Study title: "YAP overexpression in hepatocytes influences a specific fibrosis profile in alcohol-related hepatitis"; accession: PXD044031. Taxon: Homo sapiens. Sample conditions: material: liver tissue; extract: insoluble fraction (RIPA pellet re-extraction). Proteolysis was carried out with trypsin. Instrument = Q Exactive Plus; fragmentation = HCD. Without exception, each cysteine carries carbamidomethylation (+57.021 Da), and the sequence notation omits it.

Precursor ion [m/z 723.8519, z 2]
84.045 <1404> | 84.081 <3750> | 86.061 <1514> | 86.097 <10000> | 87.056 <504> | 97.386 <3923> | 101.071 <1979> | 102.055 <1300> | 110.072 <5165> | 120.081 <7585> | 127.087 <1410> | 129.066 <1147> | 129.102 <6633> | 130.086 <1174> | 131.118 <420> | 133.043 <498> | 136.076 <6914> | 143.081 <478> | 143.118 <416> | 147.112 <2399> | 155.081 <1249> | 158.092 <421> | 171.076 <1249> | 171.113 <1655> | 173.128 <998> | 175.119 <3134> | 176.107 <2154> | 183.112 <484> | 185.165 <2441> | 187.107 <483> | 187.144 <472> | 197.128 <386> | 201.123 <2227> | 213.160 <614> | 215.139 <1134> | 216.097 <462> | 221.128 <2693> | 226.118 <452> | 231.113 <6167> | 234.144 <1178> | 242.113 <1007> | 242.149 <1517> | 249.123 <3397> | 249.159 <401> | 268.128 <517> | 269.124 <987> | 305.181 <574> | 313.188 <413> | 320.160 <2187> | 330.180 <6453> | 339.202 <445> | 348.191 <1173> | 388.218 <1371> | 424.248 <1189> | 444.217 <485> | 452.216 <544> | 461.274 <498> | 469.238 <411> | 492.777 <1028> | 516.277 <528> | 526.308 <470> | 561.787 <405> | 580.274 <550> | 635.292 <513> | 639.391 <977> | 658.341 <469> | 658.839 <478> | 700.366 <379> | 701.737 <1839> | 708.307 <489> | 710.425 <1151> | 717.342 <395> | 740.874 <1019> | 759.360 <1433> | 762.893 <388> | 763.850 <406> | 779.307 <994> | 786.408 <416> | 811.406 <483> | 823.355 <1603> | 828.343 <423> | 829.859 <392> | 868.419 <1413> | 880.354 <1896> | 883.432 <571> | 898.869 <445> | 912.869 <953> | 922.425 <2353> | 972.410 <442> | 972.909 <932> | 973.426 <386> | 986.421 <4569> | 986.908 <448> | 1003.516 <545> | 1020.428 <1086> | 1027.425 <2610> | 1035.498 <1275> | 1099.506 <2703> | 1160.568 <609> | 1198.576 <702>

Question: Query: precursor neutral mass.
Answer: Using (m/z − 1.00728) × 2, the mass is 1445.689 Da.

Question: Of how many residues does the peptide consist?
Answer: The peptide is 12 residues long.

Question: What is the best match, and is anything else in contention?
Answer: FTVIYNEQM[Oxidation]ASK
Estimated confidence: 0.99

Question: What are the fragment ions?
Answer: Imm-E-H2O at 84.05, Imm-K-NH3 at 84.08, Imm-L/I at 86.10, Imm-N at 87.06, Imm-Q at 101.07, Imm-E at 102.06, Imm-F at 120.08, y1-H2O+ at 129.10, y1-NH3+ at 130.09, Imm-Y at 136.08, y1+ at 147.11, a2+ at 221.13, b2-H2O+ at 231.11, y2+ at 234.14, b2+ at 249.12, y3+ at 305.18, b3-H2O+ at 330.18, b3+ at 348.19, y4-CH4SO+ at 388.22, y4+ at 452.22, b4+ at 461.27, y5-CH4SO+ at 516.28, y5+ at 580.27, y7-CH4SO+ at 759.36, y7+ at 823.36, y8-CH4SO+ at 922.43, y8+ at 986.42, y9+ at 1099.51, y10+ at 1198.58

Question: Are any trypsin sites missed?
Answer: The peptide contains none.

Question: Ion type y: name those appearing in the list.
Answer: y1, y2, y3, y4, y5, y7, y8, y9 and y10.